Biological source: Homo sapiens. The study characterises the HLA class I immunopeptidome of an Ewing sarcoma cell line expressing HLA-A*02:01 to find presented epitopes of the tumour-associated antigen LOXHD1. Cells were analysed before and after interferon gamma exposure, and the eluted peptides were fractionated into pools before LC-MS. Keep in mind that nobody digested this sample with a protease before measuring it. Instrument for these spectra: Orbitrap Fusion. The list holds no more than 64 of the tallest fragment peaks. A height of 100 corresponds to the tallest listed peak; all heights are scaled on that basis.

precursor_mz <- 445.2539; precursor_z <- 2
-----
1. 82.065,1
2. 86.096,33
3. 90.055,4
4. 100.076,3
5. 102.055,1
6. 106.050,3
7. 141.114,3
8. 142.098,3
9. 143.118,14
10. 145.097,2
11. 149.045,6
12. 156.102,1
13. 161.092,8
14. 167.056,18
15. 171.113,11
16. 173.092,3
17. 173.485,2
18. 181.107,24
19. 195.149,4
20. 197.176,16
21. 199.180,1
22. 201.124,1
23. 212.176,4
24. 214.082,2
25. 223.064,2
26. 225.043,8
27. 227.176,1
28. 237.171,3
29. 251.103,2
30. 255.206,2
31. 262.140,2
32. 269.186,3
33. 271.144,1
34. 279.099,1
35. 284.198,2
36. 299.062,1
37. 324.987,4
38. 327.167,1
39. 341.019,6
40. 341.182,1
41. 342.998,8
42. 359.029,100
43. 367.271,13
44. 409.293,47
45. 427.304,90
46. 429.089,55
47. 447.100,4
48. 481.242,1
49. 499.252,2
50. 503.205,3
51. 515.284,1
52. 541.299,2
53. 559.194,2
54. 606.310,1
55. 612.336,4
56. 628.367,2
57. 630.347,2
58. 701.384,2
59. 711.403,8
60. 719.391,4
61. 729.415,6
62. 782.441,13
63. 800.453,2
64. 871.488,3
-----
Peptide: AVLSSGLTAA, probability 0.99
PTMs: none
Formula: C38H68N10O14
Calculated monoisotopic mass: 888.4916 Da
Bonds covered: 6 of 9
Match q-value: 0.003
From protein: Casein kinase II subunit alpha' (CSNK2A2, P19784)
Order taken from the database: A1-V2, S4-G6
Peak identities:
86.096 → imm. L/I
90.055 → y1
143.118 → a2
161.092 → y2
171.113 → b2
262.140 → y3
284.198 → b3
515.284 → b6
606.310 → y7
628.367 → b7
701.384 → y8-H2O
711.403 → b8-H2O
719.391 → y8
729.415 → b8
782.441 → b9-H2O
800.453 → b9